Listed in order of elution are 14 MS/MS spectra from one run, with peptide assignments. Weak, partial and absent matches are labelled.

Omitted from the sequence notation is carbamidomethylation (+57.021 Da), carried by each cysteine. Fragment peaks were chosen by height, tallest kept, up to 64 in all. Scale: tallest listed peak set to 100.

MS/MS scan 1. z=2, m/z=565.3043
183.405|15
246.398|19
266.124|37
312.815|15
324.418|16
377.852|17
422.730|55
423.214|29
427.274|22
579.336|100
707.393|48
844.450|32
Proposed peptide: VWHQPVHAR (confidence 90%)
Modifications: none
Matched peaks: y5 (579.336); y7++ (422.730); y6 (707.393); internal-HQ (266.124); y7 (844.450); b3 (423.214)

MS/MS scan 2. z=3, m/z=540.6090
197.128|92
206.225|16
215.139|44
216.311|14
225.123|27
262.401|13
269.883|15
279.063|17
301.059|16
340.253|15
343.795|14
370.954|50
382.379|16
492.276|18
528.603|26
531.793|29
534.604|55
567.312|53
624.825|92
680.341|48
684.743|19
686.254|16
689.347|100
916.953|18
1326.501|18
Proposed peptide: ELEDATEKSDKLNK (confidence 90%)
Modifications: none
Matched peaks: y12++ (689.347); y11++ (624.825); prec-H2O+++ (534.604); y10++ (567.312); b12++ (680.341); a2 (215.139); y9++ (531.793); b2-H2O (225.123)

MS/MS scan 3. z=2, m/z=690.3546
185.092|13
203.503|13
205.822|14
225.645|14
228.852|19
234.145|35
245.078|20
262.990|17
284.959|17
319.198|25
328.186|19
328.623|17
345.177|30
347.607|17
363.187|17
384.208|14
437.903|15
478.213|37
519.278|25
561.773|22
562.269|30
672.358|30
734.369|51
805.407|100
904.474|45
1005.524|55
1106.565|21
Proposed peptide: ATTTTVASQAEATK (confidence 99%)
Modifications: none
Matched peaks: y8 (805.407); y10 (1005.524); y7 (734.369); y9 (904.474); y5 (519.278); y3 (319.198); y11 (1106.565)

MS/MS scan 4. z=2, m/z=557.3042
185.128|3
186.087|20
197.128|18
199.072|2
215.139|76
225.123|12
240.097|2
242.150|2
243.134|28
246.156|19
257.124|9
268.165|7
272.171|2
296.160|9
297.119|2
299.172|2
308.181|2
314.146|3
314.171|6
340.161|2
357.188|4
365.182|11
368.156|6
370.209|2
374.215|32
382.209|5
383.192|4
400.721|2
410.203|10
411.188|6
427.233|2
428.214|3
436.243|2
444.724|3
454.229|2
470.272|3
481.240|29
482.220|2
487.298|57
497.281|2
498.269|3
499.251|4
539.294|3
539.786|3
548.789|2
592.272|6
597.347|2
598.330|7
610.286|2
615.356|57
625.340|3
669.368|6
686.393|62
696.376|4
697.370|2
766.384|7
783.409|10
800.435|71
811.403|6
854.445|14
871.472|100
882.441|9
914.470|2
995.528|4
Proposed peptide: ELANAQLQAR (confidence 99%)
Modifications: none
Matched peaks: y8 (871.472); a2 (215.139); y7 (800.435); y6 (686.393); y4 (487.298); y5 (615.356); y3 (374.215); b5-H2O (481.240); b2 (243.134); internal-AN (186.087); y2 (246.156); y8-NH3 (854.445); b2-H2O (225.123); y7-NH3 (783.409); b4-H2O (410.203); b3-H2O (296.160); internal-ANA (257.124); y5-NH3 (598.330); b4-NH3 (411.188); b3 (314.171); y6-NH3 (669.368); y3-NH3 (357.188); b5 (499.251); b4 (428.214); internal-NAQ (314.146); internal-LA (185.128); y4-NH3 (470.272); y8++ (436.243); b5-NH3 (482.220); y7++ (400.721); internal-NAQL (427.233); y5++ (308.181); internal-QLQ (370.209); internal-LAN (299.172); internal-QL (242.150); b6-NH3 (610.286); prec-NH3++ (548.789)

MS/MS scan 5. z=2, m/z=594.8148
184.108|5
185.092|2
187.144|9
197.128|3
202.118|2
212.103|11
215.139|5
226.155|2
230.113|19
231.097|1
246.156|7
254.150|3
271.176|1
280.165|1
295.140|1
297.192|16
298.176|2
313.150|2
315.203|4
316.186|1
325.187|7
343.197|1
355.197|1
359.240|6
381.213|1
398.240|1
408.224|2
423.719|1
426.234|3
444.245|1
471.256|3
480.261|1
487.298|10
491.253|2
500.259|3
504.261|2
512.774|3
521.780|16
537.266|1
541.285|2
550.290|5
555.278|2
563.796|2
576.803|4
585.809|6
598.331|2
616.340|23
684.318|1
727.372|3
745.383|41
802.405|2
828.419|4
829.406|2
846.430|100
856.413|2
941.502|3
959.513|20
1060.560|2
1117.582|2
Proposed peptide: AGTLTEEQLAR (confidence 99%)
Modifications: none
Matched peaks: y7 (846.430); y6 (745.383); y5 (616.340); y8 (959.513); b3 (230.113); y9-H2O++ (521.780); b3-H2O (212.103); y4 (487.298); internal-TL-CO (187.144); y2 (246.156); b4-H2O (325.187); prec-H2O++ (585.809); y3 (359.240); internal-TL (215.139); y10-H2O++ (550.290); a4 (315.203); y7-H2O (828.419); b5-H2O (426.234); internal-TL-H2O (197.128); y6-H2O (727.372); y8-H2O++ (471.256); y8-H2O (941.502); y9 (1060.560); a3 (202.118); y7-NH3 (829.406); y10 (1117.582); y5-H2O (598.331); internal-TLT-H2O (298.176); b6-H2O (555.278); b4 (343.197); b5 (444.245); internal-TE (231.097); y8++ (480.261); y7++ (423.719); b7-H2O (684.318); internal-TLT (316.186)

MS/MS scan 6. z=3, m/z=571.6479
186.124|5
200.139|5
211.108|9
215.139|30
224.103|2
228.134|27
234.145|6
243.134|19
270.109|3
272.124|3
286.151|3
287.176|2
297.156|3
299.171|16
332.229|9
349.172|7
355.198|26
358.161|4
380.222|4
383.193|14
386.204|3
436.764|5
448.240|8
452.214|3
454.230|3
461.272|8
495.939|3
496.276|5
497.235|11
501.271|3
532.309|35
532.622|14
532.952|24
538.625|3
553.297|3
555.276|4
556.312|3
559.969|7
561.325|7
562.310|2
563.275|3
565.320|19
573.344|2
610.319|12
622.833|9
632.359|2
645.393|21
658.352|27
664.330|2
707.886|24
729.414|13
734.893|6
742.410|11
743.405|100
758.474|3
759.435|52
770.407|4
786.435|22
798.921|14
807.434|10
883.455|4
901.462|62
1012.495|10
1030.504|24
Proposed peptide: VQAVADKAVEELRER (confidence 99%)
Modifications: none
Matched peaks: y13++ (743.405); y11++ (658.352); b2 (228.134); y12++ (707.886); y9++ (565.320); b3 (299.171); y14-NH3++ (798.921); y14++ (807.434); b2-NH3 (211.108); y10++ (622.833); y13-NH3++ (734.893); a2 (200.139); y13+++ isotope (496.276); y13+++ (495.939); internal-ADKA (386.204); y2-H2O (286.151); y8++ (501.271); y14+++ (538.625); y4++ (287.176); y4 (573.344)
Apparently also in the isolation window: IEDGPALVDSK [z=2] - y2 (234.145); b2 (243.134); y3 (349.172); b3 (358.161); y4 (448.240); y5 (561.325); y6 (632.359); y7 (729.414); y8 (786.435); y9 (901.462); y10 (1030.504)

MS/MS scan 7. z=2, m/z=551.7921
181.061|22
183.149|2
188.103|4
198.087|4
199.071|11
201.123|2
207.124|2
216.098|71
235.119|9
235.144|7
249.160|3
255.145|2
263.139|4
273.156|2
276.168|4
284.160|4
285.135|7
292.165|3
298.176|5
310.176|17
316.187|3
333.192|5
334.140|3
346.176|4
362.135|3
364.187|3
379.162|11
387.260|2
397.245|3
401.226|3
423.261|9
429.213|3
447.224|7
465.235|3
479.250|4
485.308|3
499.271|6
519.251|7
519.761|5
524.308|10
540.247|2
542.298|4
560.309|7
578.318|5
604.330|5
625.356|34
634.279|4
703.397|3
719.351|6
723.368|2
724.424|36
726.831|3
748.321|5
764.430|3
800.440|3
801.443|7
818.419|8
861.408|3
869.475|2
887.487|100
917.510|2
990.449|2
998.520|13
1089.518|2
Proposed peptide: SQYVTTLYK (confidence 99%)
Modifications: none
Matched peaks: y7 (887.487); b2 (216.098); y6 (724.424); y5 (625.356); y2 (310.176); y8-NH3 (998.520); b3 (379.162); b2-NH3 (199.071); y4 (524.308); y3 (423.261); internal-YV-CO (235.144); y8-H2O++ (499.271); internal-TTL-H2O (298.176); b2-H2O (198.087); internal-YV (263.139); internal-TTLY (479.250); a2 (188.103); internal-YVT-H2O (346.176); internal-YVTT (465.235); b3-NH3 (362.135); y2-H2O (292.165); internal-YVT (364.187); internal-TTL (316.187); y7-H2O (869.475); internal-VT (201.123)

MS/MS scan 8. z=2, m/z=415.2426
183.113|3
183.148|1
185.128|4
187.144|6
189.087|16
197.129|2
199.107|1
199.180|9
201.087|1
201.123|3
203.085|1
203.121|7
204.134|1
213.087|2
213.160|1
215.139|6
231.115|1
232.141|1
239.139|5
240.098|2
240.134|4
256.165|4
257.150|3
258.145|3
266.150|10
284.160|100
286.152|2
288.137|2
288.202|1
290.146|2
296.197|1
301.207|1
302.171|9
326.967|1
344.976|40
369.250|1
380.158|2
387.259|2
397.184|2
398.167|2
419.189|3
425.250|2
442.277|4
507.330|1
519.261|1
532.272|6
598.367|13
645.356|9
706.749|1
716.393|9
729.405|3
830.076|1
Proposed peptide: IAILEDR (confidence 90%)
Modifications: none
Matched peaks: y6 (716.393); y5 (645.356); y4 (532.272); b2 (185.128); y3 (419.189); y2 (290.146)

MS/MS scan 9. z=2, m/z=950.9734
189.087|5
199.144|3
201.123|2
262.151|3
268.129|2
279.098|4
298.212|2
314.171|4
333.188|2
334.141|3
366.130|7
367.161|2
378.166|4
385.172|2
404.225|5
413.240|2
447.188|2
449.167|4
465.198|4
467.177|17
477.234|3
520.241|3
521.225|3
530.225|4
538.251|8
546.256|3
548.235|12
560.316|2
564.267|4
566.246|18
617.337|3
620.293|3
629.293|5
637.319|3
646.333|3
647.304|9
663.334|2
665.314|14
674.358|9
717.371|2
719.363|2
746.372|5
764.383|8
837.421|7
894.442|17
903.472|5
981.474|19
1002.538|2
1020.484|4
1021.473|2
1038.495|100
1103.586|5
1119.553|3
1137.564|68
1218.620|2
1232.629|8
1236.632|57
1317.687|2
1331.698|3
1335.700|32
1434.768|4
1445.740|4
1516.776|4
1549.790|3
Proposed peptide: TSYDVVVVGSGYGGGVAASR (confidence 99%)
Modifications: none
Matched peaks: y12 (1038.495); y13 (1137.564); y14 (1236.632); y15 (1335.700); y11 (981.474); b5 (566.246); b4 (467.177); y10 (894.442); b6 (665.314); b5-H2O (548.235); y8 (674.358); b6-H2O (647.304); a5 (538.251); b7 (764.383); y9 (837.421); internal-SYD (366.130); b2 (189.087); b7-H2O (746.372); y4 (404.225); y16 (1434.768); internal-DVV (314.171); internal-SYDV (465.198); y12-H2O (1020.484); internal-YDV (378.166); internal-YD (279.098); b4-H2O (449.167); y13-H2O (1119.553); y7 (617.337); internal-VV (199.144); b3-H2O (334.141); y2 (262.151); a6 (637.319); y17 (1549.790); internal-YDVV (477.234); y15-H2O (1317.687); internal-DVVV (413.240); y3 (333.188); y14-H2O (1218.620); y6 (560.316); internal-VVV (298.212); y12-NH3 (1021.473)

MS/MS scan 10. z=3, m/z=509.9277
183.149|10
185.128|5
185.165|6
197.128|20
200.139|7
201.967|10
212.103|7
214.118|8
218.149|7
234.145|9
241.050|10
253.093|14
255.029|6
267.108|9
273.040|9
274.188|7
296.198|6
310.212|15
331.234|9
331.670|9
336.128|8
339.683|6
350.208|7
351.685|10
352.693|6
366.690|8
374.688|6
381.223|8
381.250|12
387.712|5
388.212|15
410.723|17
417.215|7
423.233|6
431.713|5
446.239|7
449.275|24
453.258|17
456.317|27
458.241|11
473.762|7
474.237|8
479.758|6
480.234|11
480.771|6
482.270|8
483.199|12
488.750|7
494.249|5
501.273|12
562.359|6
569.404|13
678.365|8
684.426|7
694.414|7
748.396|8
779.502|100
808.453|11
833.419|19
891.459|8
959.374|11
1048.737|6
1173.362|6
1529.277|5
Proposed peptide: EHSFLDDDLPVIK (confidence 90%)
Modifications: none
Matched peaks: y4 (456.317); y5 (569.404); b4-H2O (483.199); b8 (959.374); b2 (267.108); b3-H2O (336.128); y6 (684.426)

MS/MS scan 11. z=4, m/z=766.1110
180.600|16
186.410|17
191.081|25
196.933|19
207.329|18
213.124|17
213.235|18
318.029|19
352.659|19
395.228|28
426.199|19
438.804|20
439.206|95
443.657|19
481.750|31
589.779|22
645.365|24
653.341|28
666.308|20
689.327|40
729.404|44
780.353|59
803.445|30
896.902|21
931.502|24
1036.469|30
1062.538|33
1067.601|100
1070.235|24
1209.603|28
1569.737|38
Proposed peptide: GHRWENPLMGWQSSADFMQGTHLTFK (confidence 90%)
Modifications: none
Matched peaks: b7++ (439.206); b6 (780.353); y12-H2O++ (689.327); y14 (1569.737); y9 (1062.538); y18++ (1036.469); y7 (803.445); y10 (1209.603); y3 (395.228); y8 (931.502); y5 (645.365); b10++ (589.779); b5 (666.308)

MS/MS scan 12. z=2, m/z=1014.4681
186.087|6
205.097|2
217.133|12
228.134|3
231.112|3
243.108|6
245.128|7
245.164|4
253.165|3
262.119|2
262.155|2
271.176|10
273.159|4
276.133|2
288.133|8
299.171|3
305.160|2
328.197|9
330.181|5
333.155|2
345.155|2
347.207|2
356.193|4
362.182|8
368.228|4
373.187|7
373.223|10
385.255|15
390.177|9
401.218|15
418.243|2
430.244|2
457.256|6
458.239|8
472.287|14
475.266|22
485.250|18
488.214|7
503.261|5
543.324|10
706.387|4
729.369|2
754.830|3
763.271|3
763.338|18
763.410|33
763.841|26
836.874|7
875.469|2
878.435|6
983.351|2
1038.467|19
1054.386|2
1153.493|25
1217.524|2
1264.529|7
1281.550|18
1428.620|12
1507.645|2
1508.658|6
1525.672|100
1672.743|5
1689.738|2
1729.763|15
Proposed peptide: GAGIGFPFQDCDGYASPLR (confidence 99%)
Modifications: only the fixed ones
Matched peaks: y13 (1525.672); y7 (763.410); y13++ isotope (763.841); y10 (1153.493); a6 (475.266); y9 (1038.467); y13++ (763.338); b6-H2O (485.250); y11 (1281.550); y15 (1729.763); y3 (385.255); y4 (472.287); internal-FP-CO (217.133); y12 (1428.620); y2-NH3 (271.176); y5 (543.324); a5 (328.197); internal-PFQ (373.187); y14++ (836.874); internal-FP (245.128); y11-NH3 (1264.529); internal-PFQD (488.214); y8 (878.435); y13-NH3 (1508.658); b3 (186.087); b6 (503.261); y14 (1672.743); y3-NH3 (368.228); b5 (356.193); y6 (706.387); internal-PFQDCD (763.271); y13-NH3++ (754.830); internal-GIG (228.134); b4 (299.171); internal-FQ (276.133); b8-H2O (729.369); internal-GF (205.097)

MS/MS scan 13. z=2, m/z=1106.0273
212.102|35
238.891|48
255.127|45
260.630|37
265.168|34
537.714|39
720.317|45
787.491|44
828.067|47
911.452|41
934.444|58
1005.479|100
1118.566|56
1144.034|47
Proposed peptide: EMAAAYDDILIASQDAVDATK (confidence 60%); or none of these (confidence 40%)
Matched peaks: y10 (1005.479); y9 (934.444); y11 (1118.566)

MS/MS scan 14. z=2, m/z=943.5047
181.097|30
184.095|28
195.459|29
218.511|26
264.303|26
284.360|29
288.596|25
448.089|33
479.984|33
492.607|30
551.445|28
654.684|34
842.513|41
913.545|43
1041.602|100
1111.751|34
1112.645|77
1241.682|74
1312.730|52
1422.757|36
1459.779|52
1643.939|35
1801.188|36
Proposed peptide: DLPTFAEAQAIAEQIIR (confidence 90%)
Modifications: none
Matched peaks: y9 (1041.602); y10 (1112.645); y11 (1241.682); y13 (1459.779); y12 (1312.730); y8 (913.545); y7 (842.513)

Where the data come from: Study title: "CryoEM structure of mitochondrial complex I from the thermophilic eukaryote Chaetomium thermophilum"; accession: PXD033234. The sample derives from Thermochaetoides thermophila. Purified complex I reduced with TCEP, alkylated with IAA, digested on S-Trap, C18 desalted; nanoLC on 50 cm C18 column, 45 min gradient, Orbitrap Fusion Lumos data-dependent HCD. Conditions of this sample: material: purified mitochondrial complex I. Proteins were digested with trypsin. Mass spectrometer: Orbitrap Fusion Lumos. Fragmentation method: HCD.